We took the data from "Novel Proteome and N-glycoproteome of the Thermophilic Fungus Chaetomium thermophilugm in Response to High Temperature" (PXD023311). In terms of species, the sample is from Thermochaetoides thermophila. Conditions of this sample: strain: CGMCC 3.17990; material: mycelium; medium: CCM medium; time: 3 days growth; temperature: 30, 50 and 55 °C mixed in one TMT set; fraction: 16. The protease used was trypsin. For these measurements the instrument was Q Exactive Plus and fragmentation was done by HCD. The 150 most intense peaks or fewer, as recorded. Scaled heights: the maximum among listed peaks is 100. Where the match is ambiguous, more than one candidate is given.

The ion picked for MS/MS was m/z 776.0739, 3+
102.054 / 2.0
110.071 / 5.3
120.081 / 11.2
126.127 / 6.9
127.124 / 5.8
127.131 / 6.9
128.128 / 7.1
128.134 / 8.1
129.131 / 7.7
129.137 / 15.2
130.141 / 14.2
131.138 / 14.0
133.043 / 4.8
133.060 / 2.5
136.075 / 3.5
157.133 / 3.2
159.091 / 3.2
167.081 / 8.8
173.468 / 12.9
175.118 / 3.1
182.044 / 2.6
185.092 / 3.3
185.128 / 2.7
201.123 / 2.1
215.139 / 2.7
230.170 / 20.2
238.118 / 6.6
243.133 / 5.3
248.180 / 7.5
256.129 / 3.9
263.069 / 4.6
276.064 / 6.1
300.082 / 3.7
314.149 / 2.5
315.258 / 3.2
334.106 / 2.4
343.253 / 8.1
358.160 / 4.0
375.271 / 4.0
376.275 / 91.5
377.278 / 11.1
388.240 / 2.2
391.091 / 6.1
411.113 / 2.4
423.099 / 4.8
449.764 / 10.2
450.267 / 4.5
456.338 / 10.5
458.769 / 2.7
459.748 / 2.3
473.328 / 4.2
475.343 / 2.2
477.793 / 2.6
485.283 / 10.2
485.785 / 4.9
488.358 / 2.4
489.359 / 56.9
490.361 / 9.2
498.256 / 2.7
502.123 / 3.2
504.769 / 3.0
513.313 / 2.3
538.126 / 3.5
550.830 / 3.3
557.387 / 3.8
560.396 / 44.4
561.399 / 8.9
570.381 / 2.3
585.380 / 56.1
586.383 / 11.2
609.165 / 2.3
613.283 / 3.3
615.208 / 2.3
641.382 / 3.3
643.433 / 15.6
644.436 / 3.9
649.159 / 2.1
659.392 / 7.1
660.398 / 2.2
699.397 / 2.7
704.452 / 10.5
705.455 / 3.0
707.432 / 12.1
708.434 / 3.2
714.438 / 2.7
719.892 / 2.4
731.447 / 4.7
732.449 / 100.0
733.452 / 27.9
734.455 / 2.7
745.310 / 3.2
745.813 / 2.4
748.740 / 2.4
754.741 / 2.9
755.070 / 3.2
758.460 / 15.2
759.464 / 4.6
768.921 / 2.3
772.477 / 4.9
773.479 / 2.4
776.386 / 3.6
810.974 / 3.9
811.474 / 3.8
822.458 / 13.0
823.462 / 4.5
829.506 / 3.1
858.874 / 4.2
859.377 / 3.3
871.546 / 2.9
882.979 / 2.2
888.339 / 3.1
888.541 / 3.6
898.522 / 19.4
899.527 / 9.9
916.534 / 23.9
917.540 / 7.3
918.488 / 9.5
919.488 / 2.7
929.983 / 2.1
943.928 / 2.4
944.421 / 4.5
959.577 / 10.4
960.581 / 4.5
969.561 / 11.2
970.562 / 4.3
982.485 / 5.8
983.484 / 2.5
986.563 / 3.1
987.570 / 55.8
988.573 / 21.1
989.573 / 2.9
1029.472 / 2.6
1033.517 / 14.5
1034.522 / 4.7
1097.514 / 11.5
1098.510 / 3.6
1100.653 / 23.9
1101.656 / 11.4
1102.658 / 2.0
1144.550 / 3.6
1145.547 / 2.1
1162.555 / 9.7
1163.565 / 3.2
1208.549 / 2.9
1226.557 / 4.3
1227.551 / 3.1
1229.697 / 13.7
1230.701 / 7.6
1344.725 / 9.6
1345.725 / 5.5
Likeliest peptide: [TMT6plex]-LLEFPSALEDC[Carbamidomethyl]DM[Oxidation]AIK[TMT6plex]
Probability: 99%
Also possible: none
Formula: C97[13C]8H170N20[15N]2O32S2; Calculated mass: 2325.2002 Da; Explained intensity: 83%; Backbone bonds with an ion: 15 of 15; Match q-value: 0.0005; From protein: Putative heat shock protein (CTHT_0055270, G0SBY8); Position in protein: 438-453; Precursor neutral mass: 2325.200 Da; Stretches of unproven order: none
Peak annotations: 732.449 b4; 376.275 y1; 489.359 y2; 585.380 b3; 987.570 b7; 560.396 y3; 733.452 b4 isotope; 1100.653 b8; 916.534 b6; 988.573 b7 isotope; 230.170 whole tag; 898.522 b6-H2O; 643.433 y4-CH4SO; 758.460 y5-CH4SO; 129.137 tag reporter; 1033.517 y7-CH4SO; 130.141 tag reporter; 131.138 tag reporter; 1229.697 b9; 822.458 y5; 707.432 y4; 1097.514 y7; 1101.656 b8 isotope; 969.561 b7-H2O; 586.383 b3 isotope; 120.081 imm. F; 377.278 y1 isotope; 456.338 b2; 704.452 a4; 959.577 a7; 899.527 b6-H2O isotope; 1162.555 y8-CH4SO; 1344.725 b10; 918.488 y6-CH4SO; 490.361 y2 isotope; 561.399 y3 isotope; 167.081 internal PS-H2O; 128.134 tag reporter; 343.253 b1; 129.131 tag reporter; 1230.701 b9 isotope; 917.540 b6 isotope; 128.128 tag reporter; 127.131 tag reporter; 126.127 tag reporter; 238.118 internal PSA-H2O; 276.064 internal DC[Carbamidomethyl]; 391.091 internal DC[Carbamidomethyl]D; 127.124 tag reporter; 982.485 y6; 1345.725 b10 isotope; 243.133 internal LE; 423.099 internal C[Carbamidomethyl]DM[Oxidation]; 133.043 imm. C(cam); 1034.522 y7-CH4SO isotope; 759.464 y5-CH4SO isotope; 263.069 internal DM[Oxidation]; 823.462 y5 isotope; 960.581 a7 isotope; 970.562 b7-H2O isotope; 1226.557 y8; 358.160 internal LED; 256.129 internal PSA; 644.436 y4-CH4SO isotope; 557.387 a3; 1098.510 y7 isotope; 888.541 a6; 538.126 internal DC[Carbamidomethyl]DM[Oxidation]; 185.092 internal PS; 613.283 internal PSALED; 755.070 precursor-CH4SO^3 isotope; 315.258 a1; 1163.565 y8-CH4SO isotope; 157.133 internal AL-CO; 708.434 y4 isotope; 1227.551 y8 isotope; 829.506 b5; 705.455 a4 isotope; 989.573 b7 2nd isotope; 1208.549 y8-H2O; 754.741 precursor-CH4SO^3; 734.455 b4 2nd isotope; 714.438 b4-H2O; 919.488 y6-CH4SO isotope; 498.256 internal PSALE; 185.128 internal AL; 215.139 internal LE-CO; 983.484 y6 isotope; 334.106 internal DM[Oxidation]A; 1102.658 b8 2nd isotope; 102.054 imm. E